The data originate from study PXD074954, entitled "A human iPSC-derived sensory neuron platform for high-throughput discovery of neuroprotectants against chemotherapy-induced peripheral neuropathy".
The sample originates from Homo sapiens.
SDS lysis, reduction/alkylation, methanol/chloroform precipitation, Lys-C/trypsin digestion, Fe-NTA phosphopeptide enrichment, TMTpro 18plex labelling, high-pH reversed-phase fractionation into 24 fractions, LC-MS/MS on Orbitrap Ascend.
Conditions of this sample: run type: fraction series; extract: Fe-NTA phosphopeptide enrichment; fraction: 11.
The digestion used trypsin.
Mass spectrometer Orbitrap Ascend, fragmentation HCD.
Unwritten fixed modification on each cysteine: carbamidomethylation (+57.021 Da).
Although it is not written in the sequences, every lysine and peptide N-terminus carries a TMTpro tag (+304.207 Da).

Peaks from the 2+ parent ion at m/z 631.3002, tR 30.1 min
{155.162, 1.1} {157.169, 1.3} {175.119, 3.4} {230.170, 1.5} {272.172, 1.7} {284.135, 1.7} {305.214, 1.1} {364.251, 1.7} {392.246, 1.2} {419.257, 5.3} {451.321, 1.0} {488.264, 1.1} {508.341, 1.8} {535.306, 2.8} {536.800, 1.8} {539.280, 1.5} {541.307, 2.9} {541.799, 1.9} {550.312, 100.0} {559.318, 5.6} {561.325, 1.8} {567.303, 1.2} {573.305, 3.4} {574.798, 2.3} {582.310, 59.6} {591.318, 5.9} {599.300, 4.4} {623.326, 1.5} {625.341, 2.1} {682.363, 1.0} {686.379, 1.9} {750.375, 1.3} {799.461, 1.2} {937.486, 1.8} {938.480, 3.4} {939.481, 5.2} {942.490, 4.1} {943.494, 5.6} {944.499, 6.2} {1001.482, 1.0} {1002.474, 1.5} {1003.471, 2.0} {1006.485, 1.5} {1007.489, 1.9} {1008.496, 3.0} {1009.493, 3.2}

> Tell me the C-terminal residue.
R, arginine.

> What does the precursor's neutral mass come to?
1260.586 Da, from (m/z − 1.00728) × 2.

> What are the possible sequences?
SM(+15.99)PNLGS(+79.97)R (confidence 98%)

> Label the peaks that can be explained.
m/z 582.31: precursor-H3PO4++
m/z 599.30: precursor-CH4SO++
m/z 175.12: y1+
m/z 625.34: y6-H3PO4+
m/z 686.38: b4-CH4SO+
m/z 364.25: a1+
m/z 539.28: b2+
m/z 750.38: b4+
m/z 392.25: b1+
m/z 799.46: b5-CH4SO+
m/z 305.21: tag ion

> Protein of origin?
Adhesion G protein-coupled receptor L3 (ADGRL3, Q9HAR2), residues 1395 to 1402.